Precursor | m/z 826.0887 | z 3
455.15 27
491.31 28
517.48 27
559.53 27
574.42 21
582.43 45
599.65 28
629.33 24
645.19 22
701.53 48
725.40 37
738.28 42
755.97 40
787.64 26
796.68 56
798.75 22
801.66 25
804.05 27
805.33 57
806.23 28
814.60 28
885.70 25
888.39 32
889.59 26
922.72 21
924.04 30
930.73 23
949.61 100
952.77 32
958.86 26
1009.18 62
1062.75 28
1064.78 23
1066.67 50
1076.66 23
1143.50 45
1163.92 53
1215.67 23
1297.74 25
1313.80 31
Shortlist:
1. ADSSVQLLAEEAVTLDM(+15.99)LDLGAAK 90%
Mass error: +1.1 ppm; Matched intensity: 41%; Protein: ATP synthase F(1) complex subunit delta, mitochondrial (ATP5F1D, P30049); Protein positions: 108-131; Protein's organism: Homo sapiens; Observed mass: 2475.244 Da; Peptide ends: one end was not made by the enzyme; Residues the ladder does not order: A1-V5, Q6-L7, E10-V13, D16-L18, D19-K24
Marked peaks:
y6 574.42
y11++ 582.43
b7 701.53
y15-H2O++ 787.64
y15++ 796.68
b8 814.60
b9 885.70
y17++ 888.39
y9 949.61
y19++ 1009.18
y10 1062.75
y11 1163.92
b13 1313.80

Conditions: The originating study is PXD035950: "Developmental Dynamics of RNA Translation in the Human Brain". Species sampled: Homo sapiens. Digestion protease: trypsin. The spectra come from LTQ Orbitrap Velos, and fragmentation was by CID. Low-resolution MS/MS; allow 0.5 m/z on fragment masses.